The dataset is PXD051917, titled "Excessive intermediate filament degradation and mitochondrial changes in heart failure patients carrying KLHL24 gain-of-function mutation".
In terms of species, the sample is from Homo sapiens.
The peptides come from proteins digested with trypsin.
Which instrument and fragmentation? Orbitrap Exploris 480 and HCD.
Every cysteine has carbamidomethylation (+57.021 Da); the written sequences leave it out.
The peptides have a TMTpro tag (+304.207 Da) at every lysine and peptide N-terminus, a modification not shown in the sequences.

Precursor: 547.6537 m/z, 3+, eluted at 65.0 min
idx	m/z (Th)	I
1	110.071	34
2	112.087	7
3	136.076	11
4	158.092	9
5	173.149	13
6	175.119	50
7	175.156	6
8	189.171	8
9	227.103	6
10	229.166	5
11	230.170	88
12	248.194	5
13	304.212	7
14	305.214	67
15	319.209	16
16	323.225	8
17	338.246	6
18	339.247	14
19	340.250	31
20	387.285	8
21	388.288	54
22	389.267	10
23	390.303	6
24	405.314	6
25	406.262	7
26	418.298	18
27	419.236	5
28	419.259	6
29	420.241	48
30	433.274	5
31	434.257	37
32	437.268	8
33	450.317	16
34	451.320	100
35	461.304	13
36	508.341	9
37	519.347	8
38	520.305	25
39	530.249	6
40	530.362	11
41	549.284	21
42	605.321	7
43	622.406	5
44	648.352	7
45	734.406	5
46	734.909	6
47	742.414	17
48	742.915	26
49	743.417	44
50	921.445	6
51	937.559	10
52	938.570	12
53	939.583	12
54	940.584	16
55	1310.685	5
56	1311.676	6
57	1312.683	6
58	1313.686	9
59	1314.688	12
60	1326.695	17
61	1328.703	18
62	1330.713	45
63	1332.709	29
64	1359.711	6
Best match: EDVSEGLKR
Reliability: 0.90
Mods: only the fixed ones
Molecular formula: C58[13C]14H123N15[15N]4O23
Precursor mass error: +0.1 ppm
Share of listed intensity explained: 20%
Bond coverage: 7 of 8
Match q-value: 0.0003
From protein: DIS3-like exonuclease 2 (DIS3L2, Q8IYB7)
Protein positions: 57-65
Order not fixed by the main ion series: S4-E5
Assigned peaks: 112.087 imm. R-NH3; 158.092 y1-NH3; 175.119 y1; 304.212 y2++; 305.214 cleaved tag; 389.267 y4++; 406.262 a1; 434.257 b1; 549.284 b2; 648.352 b3; 921.445 b6